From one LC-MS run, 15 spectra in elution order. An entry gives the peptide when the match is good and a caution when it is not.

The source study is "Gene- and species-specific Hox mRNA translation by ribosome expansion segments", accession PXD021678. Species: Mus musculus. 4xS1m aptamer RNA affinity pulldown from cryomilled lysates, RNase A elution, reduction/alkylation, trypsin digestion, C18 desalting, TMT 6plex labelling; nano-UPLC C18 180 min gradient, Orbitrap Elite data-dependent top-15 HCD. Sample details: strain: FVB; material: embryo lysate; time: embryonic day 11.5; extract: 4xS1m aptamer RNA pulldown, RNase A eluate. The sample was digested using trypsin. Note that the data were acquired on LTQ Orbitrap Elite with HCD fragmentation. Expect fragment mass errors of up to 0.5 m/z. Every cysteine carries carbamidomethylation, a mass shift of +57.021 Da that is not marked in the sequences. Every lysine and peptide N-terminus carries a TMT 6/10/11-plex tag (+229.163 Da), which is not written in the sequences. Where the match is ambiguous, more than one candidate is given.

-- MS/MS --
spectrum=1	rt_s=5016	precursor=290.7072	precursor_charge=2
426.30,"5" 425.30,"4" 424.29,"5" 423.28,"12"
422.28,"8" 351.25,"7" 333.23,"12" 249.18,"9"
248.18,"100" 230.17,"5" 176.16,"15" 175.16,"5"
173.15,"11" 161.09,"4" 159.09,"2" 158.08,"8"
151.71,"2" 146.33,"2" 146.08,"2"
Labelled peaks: none made
Assignment: unassigned
Precursor neutral mass: 579.400 Da

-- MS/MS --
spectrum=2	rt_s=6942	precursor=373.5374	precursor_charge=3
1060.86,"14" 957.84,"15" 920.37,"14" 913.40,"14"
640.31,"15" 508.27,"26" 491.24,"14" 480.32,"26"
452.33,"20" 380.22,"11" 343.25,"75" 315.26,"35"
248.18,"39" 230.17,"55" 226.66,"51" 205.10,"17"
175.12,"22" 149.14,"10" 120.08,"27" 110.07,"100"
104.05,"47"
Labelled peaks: none made
Assignment: unidentified
Precursor neutral mass: 1117.590 Da

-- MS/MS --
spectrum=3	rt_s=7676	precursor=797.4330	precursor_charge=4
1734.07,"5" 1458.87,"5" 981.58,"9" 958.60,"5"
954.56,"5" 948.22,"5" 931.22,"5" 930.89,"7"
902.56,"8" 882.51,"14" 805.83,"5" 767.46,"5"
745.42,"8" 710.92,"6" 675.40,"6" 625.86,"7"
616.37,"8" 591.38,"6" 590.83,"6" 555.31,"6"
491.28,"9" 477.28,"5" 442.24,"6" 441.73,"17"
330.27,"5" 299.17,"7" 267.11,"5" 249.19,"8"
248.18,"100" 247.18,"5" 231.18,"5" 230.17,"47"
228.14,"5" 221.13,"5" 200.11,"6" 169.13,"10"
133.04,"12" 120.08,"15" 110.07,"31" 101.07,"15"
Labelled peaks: none made
Assignment: unidentified
Precursor neutral mass: 3185.703 Da

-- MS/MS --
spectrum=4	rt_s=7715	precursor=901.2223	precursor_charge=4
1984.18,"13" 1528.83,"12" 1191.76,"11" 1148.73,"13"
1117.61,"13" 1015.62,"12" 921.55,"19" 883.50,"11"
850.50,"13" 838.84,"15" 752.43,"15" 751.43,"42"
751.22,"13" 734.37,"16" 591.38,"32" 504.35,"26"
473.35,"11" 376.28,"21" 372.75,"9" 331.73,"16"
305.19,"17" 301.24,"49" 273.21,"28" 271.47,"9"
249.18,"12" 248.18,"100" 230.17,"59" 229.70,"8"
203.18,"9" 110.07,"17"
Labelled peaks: none made
Assignment: unknown
Precursor neutral mass: 3600.860 Da

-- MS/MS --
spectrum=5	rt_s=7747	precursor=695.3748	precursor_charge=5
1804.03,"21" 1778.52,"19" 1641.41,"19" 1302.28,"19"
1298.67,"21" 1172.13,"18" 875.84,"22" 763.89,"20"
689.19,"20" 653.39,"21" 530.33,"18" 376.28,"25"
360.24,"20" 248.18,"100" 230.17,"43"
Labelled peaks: none made
Assignment: unknown
Precursor neutral mass: 3471.838 Da

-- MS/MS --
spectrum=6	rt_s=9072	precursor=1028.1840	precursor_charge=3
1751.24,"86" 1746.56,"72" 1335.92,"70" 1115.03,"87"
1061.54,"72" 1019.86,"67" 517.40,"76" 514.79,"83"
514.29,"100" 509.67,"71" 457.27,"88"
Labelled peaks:
- y8++, 509.67
- b3, 517.40
- b7++, 514.29
Assignment: LSSSYFLSEDMLNDPHLRQRAMSR
How sure: weak
Precursor neutral mass: 3081.530 Da

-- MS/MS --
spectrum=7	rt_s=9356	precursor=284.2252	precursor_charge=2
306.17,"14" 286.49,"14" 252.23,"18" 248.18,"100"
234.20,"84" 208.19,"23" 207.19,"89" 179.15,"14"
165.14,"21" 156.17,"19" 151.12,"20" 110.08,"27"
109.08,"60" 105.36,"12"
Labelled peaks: none made
Assignment: not identified
Precursor neutral mass: 566.436 Da

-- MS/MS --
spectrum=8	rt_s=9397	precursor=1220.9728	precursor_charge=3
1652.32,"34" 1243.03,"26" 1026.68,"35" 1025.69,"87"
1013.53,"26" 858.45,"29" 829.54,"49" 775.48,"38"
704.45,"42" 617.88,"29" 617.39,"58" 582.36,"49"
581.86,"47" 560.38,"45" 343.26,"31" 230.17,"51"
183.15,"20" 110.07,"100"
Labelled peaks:
- y3, 560.38
- y4, 617.39
- y5, 704.45
- y6, 775.48
- b1, 343.26
- b6, 829.54
- b8, 1025.69
- b9++, 581.86
- imm(H), 110.07
- b8 isotope, 1026.68
Assignment: LISQTGPVHAPIFTMSVEVDGSNFEASGPSK
How sure: strong
Modified residues: only the fixed ones
Theoretical neutral mass: 3659.8911 Da
Precursor error: +1.5 ppm
Protein's organism: Mus musculus
Precursor neutral mass: 3659.897 Da

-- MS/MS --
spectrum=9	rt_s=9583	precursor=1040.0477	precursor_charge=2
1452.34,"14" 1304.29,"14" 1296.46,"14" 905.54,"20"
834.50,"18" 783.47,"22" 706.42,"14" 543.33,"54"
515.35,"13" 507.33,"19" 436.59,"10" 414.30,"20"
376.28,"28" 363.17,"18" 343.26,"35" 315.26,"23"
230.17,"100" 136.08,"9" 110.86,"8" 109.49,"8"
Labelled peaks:
- y1, 376.28
- y2, 507.33
- y4, 783.47
- b1, 343.26
- b2, 414.30
- b3, 543.33
- b4, 706.42
- b5, 834.50
- b6, 905.54
- a1, 315.26
- a3, 515.35
- imm(Y), 136.08
Assignment: LAEYQAYIDFEMK
How sure: very strong
Modified residues: only the fixed ones
Theoretical neutral mass: 2078.0800 Da
Precursor error: +0.4 ppm
Protein's organism: Mus musculus
Precursor neutral mass: 2078.081 Da

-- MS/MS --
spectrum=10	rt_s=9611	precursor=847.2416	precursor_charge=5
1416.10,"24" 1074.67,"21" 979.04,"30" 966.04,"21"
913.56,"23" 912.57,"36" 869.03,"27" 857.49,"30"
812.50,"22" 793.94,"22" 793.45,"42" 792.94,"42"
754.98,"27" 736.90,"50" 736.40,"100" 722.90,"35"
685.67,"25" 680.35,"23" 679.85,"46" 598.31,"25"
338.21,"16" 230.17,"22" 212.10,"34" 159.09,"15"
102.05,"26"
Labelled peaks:
- y10++, 754.98
- y11++, 812.50
- y12++, 869.03
- y13++, 912.57
- y16++, 1074.67
- b1++, 159.09
- b8++, 598.31
- b9++, 679.85
- b10++, 736.40
- b11++, 792.94
Assignment: SYIDRDSEYLLQENEPNLSLDQHLLEDLQRK
How sure: strong
Modified residues: only the fixed ones
Theoretical neutral mass: 4231.1803 Da
Precursor error: -2.0 ppm
Protein's organism: Mus musculus
Precursor neutral mass: 4231.172 Da

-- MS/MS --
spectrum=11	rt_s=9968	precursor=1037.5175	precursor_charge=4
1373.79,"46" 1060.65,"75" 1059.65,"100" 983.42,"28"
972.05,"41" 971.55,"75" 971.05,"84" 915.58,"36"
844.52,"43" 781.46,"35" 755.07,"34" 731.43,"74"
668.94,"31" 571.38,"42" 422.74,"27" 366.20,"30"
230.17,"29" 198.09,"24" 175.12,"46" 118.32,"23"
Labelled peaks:
- y1, 175.12
- y7, 781.46
- y15++, 971.05
- b3, 571.38
- b4, 731.43
- b4++, 366.20
- b5, 844.52
- b5++, 422.74
- b6, 915.58
- b8, 1059.65
- b8 isotope, 1060.65
Assignment: VLECLASGIVMPDGSGIYDPCEKEATDAIGHLDR
How sure: weak
Precursor neutral mass: 4146.041 Da

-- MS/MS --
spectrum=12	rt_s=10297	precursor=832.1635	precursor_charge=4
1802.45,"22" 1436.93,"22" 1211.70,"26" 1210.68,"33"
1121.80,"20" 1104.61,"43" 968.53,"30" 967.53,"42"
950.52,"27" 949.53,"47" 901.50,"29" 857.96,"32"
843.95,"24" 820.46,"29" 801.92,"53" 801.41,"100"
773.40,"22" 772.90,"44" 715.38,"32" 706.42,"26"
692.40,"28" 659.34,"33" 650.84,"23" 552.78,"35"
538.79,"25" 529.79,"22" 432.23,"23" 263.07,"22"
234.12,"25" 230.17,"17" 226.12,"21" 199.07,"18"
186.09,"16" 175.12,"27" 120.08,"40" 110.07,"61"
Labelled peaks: none made
Assignment: no reliable match
Precursor neutral mass: 3324.625 Da

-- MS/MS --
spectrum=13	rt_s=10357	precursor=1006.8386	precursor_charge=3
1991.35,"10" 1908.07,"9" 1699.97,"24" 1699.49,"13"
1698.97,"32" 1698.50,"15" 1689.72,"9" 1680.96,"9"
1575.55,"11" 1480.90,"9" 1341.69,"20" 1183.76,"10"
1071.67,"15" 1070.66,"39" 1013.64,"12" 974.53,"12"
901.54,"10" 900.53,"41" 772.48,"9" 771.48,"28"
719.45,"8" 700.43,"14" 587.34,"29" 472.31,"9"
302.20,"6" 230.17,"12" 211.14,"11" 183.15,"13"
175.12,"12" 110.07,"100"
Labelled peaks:
- y1, 175.12
- y11, 1341.69
- y14, 1698.97
- b2, 472.31
- b3, 587.34
- b4, 700.43
- b5, 771.48
- b6, 900.53
- b7, 1013.64
- b8, 1070.66
- b9, 1183.76
- imm(H), 110.07
- b5 isotope, 772.48
- b6 isotope, 901.54
- b8 isotope, 1071.67
Assignment: ELDLAELGLHPLFSSCFEEGELQR
How sure: strong
Modified residues: only the fixed ones
Theoretical neutral mass: 3017.5007 Da
Precursor error: -2.2 ppm
Protein's organism: Mus musculus
Precursor neutral mass: 3017.494 Da

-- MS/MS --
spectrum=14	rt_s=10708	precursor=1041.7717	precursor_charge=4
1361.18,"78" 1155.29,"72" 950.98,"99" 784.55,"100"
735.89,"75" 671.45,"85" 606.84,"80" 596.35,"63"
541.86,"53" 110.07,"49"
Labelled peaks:
- b4, 671.45
- b5, 784.55
- b8++, 606.84
- b10++, 735.89
- b14++, 950.98
- imm(H), 110.07
Assignment: TVIQIHMCEEEEGDLLLFLTGQEEIDEACKR
How sure: weak
Precursor neutral mass: 4163.058 Da

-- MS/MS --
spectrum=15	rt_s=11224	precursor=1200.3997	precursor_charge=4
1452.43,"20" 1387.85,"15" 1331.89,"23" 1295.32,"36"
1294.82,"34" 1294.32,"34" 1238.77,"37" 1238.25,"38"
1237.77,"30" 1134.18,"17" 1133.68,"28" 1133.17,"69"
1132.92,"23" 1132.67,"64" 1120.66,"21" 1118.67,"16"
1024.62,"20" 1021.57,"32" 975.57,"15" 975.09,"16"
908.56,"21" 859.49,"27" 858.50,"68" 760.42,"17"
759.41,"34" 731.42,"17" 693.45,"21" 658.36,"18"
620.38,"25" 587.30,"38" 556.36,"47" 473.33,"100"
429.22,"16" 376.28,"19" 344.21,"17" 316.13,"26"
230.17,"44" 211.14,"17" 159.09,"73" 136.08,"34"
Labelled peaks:
- y1, 376.28
- y2, 473.33
- y3, 620.38
- b1, 344.21
- b3, 587.30
- b4, 658.36
- b5, 759.41
- b7, 1021.57
- b8, 1120.66
- b14++, 975.09
- b15++, 1024.62
- b17++, 1132.67
- b19++, 1237.77
- b20++, 1294.32
- a5, 731.42
- y5 or b6, 858.50
- imm(Y), 136.08
- imm(W), 159.09
- b5 isotope, 760.42
Assignment: NQDATVYVGGLDEKVSEPLLWELFLQAGPVVNTHM(+15.99)PK
How sure: strong
Modified residues: oxidation on M35
Theoretical neutral mass: 4797.5660 Da
Precursor error: +0.8 ppm
Protein's organism: Mus musculus
Precursor neutral mass: 4797.570 Da